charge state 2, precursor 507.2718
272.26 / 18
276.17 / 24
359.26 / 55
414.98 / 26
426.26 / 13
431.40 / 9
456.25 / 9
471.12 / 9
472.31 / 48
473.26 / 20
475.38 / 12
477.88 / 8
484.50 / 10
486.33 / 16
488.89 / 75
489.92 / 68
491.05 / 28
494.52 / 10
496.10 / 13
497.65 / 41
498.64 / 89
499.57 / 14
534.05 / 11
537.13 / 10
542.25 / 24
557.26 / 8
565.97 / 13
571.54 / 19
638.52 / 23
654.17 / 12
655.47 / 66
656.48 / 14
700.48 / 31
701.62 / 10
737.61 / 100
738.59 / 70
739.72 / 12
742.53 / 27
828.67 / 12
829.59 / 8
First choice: ANQEVLSPR
Est. probability: 99%
Alternatives: none found
Modified residues: none
Theoretical neutral mass: 1012.5302 Da
Precursor error: -1.1 ppm
Bond coverage: 6 of 8
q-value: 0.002
Precursor neutral mass: 1012.529 Da
Explained peaks:
ion	m/z
y2	272.26
y3	359.26
y7++	414.98
b4-NH3	426.26
y4	472.31
y4 M+1	473.26
p-H2O++	498.64
b5	542.25
y5	571.54
b6	655.47
b6 M+1	656.48
y6	700.48
y6 M+1	701.62
b7	742.53
y7	828.67
y7 M+1	829.59

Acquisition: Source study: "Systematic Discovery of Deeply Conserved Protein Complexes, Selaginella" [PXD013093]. Biological source: Selaginella moellendorffii. The sample was digested using trypsin. Instrument | Orbitrap Fusion Lumos. Fragment masses are of low resolution, good to about 0.5 m/z.